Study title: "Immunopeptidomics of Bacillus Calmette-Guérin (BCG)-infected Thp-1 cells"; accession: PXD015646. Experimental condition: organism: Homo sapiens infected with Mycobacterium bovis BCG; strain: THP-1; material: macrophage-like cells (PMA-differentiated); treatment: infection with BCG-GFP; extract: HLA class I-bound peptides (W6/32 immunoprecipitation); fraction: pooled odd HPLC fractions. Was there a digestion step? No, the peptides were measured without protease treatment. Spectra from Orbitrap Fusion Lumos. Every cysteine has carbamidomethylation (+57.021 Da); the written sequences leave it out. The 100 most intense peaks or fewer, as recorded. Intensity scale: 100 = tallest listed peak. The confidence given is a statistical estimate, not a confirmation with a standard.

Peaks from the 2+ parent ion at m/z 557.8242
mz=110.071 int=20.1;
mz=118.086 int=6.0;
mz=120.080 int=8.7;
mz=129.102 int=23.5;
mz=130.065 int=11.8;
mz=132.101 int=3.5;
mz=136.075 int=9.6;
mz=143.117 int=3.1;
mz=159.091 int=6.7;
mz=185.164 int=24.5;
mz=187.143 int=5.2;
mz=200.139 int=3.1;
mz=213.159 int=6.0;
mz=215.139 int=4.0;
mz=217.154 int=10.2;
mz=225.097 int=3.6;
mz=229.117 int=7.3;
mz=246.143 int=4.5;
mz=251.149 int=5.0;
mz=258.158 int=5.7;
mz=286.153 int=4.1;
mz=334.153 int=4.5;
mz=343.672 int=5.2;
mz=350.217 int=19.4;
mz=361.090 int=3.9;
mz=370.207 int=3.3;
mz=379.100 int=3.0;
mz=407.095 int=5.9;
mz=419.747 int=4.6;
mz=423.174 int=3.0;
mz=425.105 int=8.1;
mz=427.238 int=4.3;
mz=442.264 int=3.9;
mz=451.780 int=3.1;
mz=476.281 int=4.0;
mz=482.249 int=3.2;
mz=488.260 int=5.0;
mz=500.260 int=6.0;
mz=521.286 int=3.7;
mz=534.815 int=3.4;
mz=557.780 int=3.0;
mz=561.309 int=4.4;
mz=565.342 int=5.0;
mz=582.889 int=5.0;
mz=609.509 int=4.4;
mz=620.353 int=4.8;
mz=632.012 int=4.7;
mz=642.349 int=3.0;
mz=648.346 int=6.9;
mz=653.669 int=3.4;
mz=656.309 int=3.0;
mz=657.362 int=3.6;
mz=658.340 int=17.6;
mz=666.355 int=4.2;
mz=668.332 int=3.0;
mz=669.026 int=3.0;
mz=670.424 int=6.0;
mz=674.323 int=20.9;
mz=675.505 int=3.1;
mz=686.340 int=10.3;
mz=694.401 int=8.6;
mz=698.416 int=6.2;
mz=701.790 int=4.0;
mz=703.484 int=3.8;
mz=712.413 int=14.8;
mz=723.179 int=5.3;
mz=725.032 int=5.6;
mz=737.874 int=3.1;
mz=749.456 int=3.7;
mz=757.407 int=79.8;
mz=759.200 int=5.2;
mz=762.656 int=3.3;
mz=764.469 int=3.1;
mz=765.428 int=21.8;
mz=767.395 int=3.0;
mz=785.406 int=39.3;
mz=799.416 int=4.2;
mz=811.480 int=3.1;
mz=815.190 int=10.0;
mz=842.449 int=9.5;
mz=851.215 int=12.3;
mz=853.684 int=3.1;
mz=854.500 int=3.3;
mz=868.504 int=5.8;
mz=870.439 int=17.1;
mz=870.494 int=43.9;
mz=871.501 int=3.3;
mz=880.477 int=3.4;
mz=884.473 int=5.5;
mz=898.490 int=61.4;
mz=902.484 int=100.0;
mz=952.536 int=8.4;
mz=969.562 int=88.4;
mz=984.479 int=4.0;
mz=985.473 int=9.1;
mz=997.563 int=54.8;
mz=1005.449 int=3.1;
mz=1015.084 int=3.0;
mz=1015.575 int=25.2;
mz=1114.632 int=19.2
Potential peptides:
#1 VLHSKFWVV - firm, 99%
Elemental formula: C56H83N13O11 | Calculated mass: 1113.6335 Da | Precursor mass error: +0.3 ppm | Backbone bonds with an ion: 7 of 8 | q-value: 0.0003 | Measured neutral mass: 1113.634 Da
Marked peaks:
* 110.071 = immonium H
* 118.086 = y1+
* 120.080 = immonium F
* 159.091 = immonium W
* 185.164 = a2+
* 213.159 = b2+
* 217.154 = y2+
* 350.217 = b3+
* 500.260 = HSKF internal
* 565.342 = b5+
* 694.401 = b6-H2O+
* 712.413 = b6+
* 765.428 = y6+
* 870.494 = a7+
* 871.501 = a7+ iso1
* 880.477 = b7-H2O+
* 884.473 = y7-H2O+
* 898.490 = b7+
* 902.484 = y7+
* 969.562 = a8+
* 997.563 = b8+
* 1015.575 = y8+
* 1114.632 = parent+